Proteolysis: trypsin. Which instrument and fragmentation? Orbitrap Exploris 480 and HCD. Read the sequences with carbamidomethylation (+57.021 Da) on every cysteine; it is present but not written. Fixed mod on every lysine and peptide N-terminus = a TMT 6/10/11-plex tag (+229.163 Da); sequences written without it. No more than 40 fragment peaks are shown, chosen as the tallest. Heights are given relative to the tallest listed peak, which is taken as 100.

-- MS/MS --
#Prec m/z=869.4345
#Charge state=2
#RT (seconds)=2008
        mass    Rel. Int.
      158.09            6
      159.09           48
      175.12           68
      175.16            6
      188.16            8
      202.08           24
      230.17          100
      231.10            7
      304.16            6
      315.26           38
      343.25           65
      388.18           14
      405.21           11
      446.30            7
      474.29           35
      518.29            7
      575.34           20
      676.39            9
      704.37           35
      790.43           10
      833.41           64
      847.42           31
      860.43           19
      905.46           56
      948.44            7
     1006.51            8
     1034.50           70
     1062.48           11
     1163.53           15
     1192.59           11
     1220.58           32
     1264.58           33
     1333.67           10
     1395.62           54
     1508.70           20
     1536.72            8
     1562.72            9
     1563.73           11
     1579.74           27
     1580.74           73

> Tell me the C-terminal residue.
Arginine, written R.

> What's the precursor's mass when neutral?
By the relation M = (m/z − 1.00728) × 2, M is 1736.854 Da.

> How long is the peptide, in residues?
12 amino acid residues.

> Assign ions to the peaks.
y1 (175.12), y2 (304.16), y3 (405.21), y4 (518.29), y5 (704.37), y6 (833.41), y7 (948.44), y8 (1062.48), y9 (1163.53), y10 (1264.58), y11 (1395.62), b1 (343.25), b2 (474.29), b3 (575.34), b4 (676.39), b5 (790.43), b6 (905.46), b7 (1034.50), b8 (1220.58), b9 (1333.67), y1-17 (158.09), y3-17 (388.18), a1 (315.26), a2 (446.30), a7 (1006.51), a8 (1192.59), precursor-18^2 (860.43), internal-TE (231.10), W immonium (159.09), intact tag (230.17)

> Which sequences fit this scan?
LMTTNDEWITER (firm, 99%)

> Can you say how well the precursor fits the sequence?
m/z calculated: 869.4376. Resulting error: -3.6 ppm.

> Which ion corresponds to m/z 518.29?
The ion observed at m/z 518.29 is y4. It represents the last 4 residues (ITER), charge 1+.